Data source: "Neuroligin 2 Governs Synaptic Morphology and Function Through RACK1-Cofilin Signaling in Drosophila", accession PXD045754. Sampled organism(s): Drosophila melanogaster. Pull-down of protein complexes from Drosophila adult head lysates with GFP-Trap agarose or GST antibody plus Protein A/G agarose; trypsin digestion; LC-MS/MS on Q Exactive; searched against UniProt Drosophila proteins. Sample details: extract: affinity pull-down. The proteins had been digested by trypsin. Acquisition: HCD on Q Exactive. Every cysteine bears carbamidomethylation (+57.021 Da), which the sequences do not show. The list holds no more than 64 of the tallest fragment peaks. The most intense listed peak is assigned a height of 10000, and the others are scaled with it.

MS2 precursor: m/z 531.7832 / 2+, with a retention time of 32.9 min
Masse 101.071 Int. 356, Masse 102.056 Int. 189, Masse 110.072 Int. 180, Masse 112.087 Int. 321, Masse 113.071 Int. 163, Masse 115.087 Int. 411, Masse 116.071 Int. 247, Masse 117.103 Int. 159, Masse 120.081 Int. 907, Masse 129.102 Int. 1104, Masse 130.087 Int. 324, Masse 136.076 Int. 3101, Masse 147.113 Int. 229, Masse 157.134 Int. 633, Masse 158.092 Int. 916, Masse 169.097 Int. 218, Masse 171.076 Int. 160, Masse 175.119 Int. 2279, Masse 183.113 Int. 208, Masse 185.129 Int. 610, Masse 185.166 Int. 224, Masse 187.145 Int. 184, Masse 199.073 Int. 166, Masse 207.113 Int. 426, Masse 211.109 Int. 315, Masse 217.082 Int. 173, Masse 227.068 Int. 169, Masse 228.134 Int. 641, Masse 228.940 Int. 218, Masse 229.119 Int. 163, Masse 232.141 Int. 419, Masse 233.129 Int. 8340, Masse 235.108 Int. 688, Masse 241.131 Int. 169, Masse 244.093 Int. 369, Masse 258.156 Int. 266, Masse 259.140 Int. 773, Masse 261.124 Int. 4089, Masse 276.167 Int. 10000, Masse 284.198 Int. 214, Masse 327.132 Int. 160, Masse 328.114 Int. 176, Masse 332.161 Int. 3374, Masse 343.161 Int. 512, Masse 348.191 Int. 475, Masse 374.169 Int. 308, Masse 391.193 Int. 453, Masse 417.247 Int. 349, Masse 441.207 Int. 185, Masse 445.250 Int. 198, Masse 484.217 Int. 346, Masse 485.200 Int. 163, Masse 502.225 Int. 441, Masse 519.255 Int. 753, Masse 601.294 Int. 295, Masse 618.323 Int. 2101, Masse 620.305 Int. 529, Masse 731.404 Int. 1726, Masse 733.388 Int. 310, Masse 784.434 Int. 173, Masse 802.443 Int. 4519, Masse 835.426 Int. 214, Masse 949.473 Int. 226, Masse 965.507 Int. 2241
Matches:
1. PYAIVQDTR [very high]
Molecular formula: C47H75N13O15; Theoretical neutral mass: 1061.5506 Da; Precursor mass error: +1.2 ppm; Share of listed intensity explained: 85%; Backbone bonds with an ion: 8 of 8; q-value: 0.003; Protein match: Eukaryotic translation elongation factor 2 (eEF2, P13060); Protein positions: 817-825; Species: Drosophila melanogaster; Precursor neutral mass: 1061.552 Da
Assignments: {"101.071": "imm. Q", "112.087": "imm. R-17", "136.076": "imm. Y", "157.134": "int. AI-28", "158.092": "y1-17", "175.119": "y1", "185.129": "int. AI", "199.073": "int. DT-18", "207.113": "int. YA-28", "217.082": "int. DT", "228.134": "int. VQ", "233.129": "a2", "235.108": "int. YA", "244.093": "int. QD", "258.156": "y2-18", "259.140": "y2-17", "261.124": "b2", "276.167": "y2", "284.198": "int. AIV", "332.161": "b3", "343.161": "int. VQD", "348.191": "int. YAI", "374.169": "y3-17", "391.193": "y3", "502.225": "y4-17", "519.255": "y4", "601.294": "y5-17", "618.323": "y5", "731.404": "y6", "784.434": "y7-18", "802.443": "y7", "965.507": "y8"}